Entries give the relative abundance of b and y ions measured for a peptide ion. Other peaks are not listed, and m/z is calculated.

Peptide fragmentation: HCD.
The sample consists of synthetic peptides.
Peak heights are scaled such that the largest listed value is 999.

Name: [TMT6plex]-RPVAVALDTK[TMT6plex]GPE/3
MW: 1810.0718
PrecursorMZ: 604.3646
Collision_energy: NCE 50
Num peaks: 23
148.06 70 y1
193.64 90 b1++
242.17 40 b2++
245.11 999 y2
291.70 250 b3++
302.13 210 y3
327.22 749 b4++
376.75 759 b5++
386.27 899 b1
412.27 609 b6++
468.81 90 b7++
526.33 569 b8++
576.85 40 b9++
582.39 210 b3
653.43 619 b4
659.39 280 y4
752.50 340 b5
760.44 310 y5
823.54 320 b6
875.47 210 y6
988.55 50 y7
1051.65 340 b8
1152.69 90 b9

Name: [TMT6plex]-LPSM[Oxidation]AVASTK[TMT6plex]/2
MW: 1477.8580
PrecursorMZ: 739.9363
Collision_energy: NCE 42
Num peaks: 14
343.25 999 b1
376.28 360 y1
440.31 40 b2
477.32 210 y2
527.34 60 b3
564.36 280 y3
635.39 330 y4
674.37 10 b4
734.46 120 y5
745.41 20 b5
805.50 90 y6
844.48 10 b6
915.52 20 b7
1136.62 10 y9

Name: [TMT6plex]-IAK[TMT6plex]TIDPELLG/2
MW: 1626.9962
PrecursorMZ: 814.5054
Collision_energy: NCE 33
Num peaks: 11
189.12 10 y2
343.25 30 b1
414.29 10 b2
493.34 40 b5++
528.30 30 y5
550.86 999 b6++
599.38 10 b7++
663.91 300 b8++
720.45 260 b9++
776.99 120 b10++
1100.71 50 b6